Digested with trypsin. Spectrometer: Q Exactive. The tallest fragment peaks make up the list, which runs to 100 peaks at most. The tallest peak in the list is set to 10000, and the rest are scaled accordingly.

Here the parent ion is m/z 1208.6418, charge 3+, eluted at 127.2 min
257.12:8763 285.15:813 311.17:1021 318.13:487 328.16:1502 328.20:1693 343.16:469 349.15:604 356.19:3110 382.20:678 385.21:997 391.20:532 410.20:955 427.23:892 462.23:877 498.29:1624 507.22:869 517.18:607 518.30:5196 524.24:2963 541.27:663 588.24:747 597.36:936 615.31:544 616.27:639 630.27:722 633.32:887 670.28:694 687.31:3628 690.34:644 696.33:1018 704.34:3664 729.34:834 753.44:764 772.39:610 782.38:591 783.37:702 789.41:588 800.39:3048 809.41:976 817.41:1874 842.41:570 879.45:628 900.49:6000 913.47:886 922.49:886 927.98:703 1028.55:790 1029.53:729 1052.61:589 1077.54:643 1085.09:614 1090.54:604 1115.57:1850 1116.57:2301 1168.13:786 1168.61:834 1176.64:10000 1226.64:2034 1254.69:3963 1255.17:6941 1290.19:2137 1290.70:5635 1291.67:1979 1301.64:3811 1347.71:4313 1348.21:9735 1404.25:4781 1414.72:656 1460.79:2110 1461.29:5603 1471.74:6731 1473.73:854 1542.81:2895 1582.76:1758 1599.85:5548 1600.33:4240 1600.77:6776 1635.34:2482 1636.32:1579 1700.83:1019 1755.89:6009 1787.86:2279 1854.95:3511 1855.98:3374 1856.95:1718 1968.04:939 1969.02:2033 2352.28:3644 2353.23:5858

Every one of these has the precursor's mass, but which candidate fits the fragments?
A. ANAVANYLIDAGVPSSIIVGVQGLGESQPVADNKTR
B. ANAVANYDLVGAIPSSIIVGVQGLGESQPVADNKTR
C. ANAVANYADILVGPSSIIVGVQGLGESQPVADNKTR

Choose A, ANAVANYLIDAGVPSSIIVGVQGLGESQPVADNKTR.

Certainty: 99%
Annotated peaks: 518.30 y(4), 633.32 y(5), 900.49 y(8), 1028.55 y(9), 1115.57 y(10), 1301.64 y(12), 1414.72 y(13), 1471.74 y(14), 800.39 y(15)++, 1755.89 y(17), 1854.95 y(18), 927.98 y(18)++, 1968.04 y(19), 2352.28 y(23), 1176.64 y(23)++, 1254.69 y(25)++, 1290.19 y(26)++, 1347.71 y(27)++, 1404.25 y(28)++, 1460.79 y(29)++, 257.12 b(3), 356.19 b(4), 427.23 b(5), 541.27 b(6), 704.34 b(7), 817.41 b(8), 1116.57 b(11), 615.31 y(5)-H2O, 1582.76 y(15)-NH3, 1168.13 y(23)-NH3++, 410.20 b(5)-NH3, 524.24 b(6)-NH3, 687.31 b(7)-NH3, 913.47 b(9)-NH3, 328.20 a(4), 285.15 internal-NAV, 343.16 internal-DAGV, 349.15 internal-ANY, 385.21 internal-PSSI, 391.20 internal-NYL, 462.23 internal-ANYL, 498.29 internal-PSSII, 597.36 internal-PSSIIV, 1290.70 y(26)++ 13C, 1348.21 y(27)++ 13C, 1461.29 y(29)++ 13C